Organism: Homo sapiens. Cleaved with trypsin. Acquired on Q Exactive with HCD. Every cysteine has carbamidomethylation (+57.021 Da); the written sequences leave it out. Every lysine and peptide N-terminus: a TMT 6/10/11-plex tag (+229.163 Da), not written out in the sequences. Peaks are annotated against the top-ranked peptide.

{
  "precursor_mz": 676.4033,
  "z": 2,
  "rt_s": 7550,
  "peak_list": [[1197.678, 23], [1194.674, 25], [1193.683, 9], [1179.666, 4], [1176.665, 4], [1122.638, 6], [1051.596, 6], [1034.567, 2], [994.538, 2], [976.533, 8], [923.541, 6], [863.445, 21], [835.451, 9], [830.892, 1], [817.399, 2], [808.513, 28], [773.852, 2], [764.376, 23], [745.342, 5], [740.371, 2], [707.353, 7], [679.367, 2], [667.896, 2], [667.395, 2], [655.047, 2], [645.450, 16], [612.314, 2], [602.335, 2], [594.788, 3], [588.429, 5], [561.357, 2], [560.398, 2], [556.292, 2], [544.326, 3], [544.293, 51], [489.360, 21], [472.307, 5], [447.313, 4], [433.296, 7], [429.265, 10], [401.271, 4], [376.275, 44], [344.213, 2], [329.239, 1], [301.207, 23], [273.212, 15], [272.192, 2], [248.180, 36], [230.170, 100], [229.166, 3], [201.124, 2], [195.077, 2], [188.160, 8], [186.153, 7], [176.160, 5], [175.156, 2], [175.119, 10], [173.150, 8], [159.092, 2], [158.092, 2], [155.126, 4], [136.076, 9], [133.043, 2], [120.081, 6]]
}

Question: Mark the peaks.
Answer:
230.17 → cleaved tag
544.29 → b3
376.28 → y1
808.51 → y5
301.21 → b1
764.38 → b5
489.36 → y2
863.45 → b6
645.45 → y4
273.21 → a1
429.27 → b2
835.45 → a6
136.08 → immonium Y
976.53 → b7
707.35 → b4
923.54 → y6
1051.60 → y7
588.43 → y3
401.27 → a2
1034.57 → y7-NH3
667.90 → precursor-NH3 2+
667.40 → precursor-H2O 2+

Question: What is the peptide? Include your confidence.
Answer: AQDYGVLK (99%)

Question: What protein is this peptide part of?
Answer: Peroxiredoxin-1 (PRDX1, Q06830), residues 113 to 120.

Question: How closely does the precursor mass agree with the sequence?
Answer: Since the calculated m/z is 676.4029, the error works out to +0.6 ppm.

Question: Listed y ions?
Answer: y1, y2, y3, y4, y5, y6 and y7.